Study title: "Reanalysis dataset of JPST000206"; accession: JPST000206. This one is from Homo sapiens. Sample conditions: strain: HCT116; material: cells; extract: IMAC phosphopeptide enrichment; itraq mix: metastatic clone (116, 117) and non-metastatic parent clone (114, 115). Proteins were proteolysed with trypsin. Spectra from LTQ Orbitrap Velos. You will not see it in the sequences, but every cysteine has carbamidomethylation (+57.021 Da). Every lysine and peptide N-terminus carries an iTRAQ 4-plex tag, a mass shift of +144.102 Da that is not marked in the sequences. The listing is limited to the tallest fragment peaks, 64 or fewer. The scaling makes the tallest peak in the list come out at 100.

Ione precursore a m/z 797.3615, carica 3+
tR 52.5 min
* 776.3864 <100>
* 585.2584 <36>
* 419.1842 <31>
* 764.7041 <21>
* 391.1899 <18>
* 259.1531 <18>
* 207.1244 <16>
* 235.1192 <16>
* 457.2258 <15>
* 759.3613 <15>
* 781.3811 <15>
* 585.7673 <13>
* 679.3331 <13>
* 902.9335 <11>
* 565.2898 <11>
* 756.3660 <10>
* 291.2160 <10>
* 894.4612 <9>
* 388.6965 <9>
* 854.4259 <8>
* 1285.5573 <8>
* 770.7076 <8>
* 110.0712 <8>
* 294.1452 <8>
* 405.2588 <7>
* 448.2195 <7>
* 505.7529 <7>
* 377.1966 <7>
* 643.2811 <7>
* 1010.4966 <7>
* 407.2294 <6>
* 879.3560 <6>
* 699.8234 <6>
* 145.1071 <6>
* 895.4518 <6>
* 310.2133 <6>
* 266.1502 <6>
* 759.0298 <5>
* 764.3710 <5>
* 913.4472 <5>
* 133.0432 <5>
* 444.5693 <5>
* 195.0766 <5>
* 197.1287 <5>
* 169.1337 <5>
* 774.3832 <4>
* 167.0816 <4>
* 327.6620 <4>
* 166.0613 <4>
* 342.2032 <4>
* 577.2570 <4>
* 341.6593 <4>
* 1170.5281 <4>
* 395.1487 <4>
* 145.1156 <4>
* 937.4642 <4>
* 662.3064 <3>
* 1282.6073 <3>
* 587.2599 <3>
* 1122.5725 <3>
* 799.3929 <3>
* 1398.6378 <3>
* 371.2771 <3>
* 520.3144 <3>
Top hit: NCPS(ph)PVLIDCPHPNCNK, 99%
Mods: phosphorylation on S4 | Chemical formula: C91[13C]6H157N28[15N]2O32PS3 | Monoisotopic mass: 2389.0622 Da | Error: +0.2 ppm | Share of listed intensity explained: 82% | Protein: Zinc finger protein 609 (ZNF609, O15014) | Position in protein: 488-504 | Organism: Homo sapiens | Measured neutral mass: 2389.063 Da | Order not fixed by the main ion series: P3-S4, P5-V6
Fragment matches:
291.22: y1
405.26: y2
565.29: y3
679.33: y4
776.39: y5
388.70: y5(2+)
913.45: y6
457.23: y6(2+)
1010.50: y7
505.75: y7(2+)
1170.53: y8
585.77: y8(2+)
1285.56: y9
643.28: y9(2+)
1398.64: y10
699.82: y10(2+)
756.37: y11(2+)
854.43: y13(2+)
259.15: b1
419.18: b2
879.36: b6
662.31: y4-17
759.36: y5-17
577.26: y8-17(2+)
937.46: y15-98(2+)
585.26: b4-98
781.38: b6-98
894.46: b7-98
1122.57: b9-98
1282.61: b10-98
391.19: a2
764.70: precursor-98(3+)
169.13: PV-28 internal
197.13: PV internal
207.12: PH-28 internal
235.12: PH internal
310.21: PVL internal
342.20: LID internal
395.15: CPH internal
110.07: immonium H
133.04: immonium C(cam)
145.11: tag ion
895.45: b7-98 13C